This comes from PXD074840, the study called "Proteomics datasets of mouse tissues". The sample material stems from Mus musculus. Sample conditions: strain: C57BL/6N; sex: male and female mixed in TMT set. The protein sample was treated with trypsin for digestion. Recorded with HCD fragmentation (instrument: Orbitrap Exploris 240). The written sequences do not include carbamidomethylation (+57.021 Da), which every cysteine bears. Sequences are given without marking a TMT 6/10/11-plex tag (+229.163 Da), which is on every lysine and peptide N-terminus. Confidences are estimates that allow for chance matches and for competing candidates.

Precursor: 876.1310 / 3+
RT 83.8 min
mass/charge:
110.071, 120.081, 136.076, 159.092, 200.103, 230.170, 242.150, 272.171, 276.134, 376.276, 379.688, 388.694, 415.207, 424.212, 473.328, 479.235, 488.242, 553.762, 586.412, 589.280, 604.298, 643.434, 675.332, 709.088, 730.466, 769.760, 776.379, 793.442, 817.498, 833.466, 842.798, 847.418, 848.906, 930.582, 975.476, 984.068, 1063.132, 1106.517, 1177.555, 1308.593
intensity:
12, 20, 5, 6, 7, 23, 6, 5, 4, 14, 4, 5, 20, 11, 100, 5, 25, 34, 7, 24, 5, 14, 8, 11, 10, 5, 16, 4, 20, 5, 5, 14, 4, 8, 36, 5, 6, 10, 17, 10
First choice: MQDATAQMAMLQFISSGLPK
Conf.: near certain
Mods: only the fixed ones; Calculated monoisotopic mass: 2625.3734 Da; Error: -0.9 ppm; Share of listed intensity explained: 63%; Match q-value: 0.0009; Protein: Aconitate hydratase, mitochondrial (Aco2, Q99KI0); Protein positions: 98-117; Taxon: Mus musculus; Measured neutral mass: 2625.371 Da; Termini: one end was not made by the enzyme; Order taken from the database: M1-D3, L11-F13
What each peak is:
120.08 imm(F)
200.10 int AQ
230.17 cleaved tag
242.15 int LQ
276.13 int QF
376.28 y1
473.33 y2
586.41 y3
604.30 b3
643.43 y4
675.33 b4
730.47 y5
776.38 b5
817.50 y6
847.42 b6
930.58 y7
975.48 b7
1106.52 b8
1177.56 b9
1308.59 b10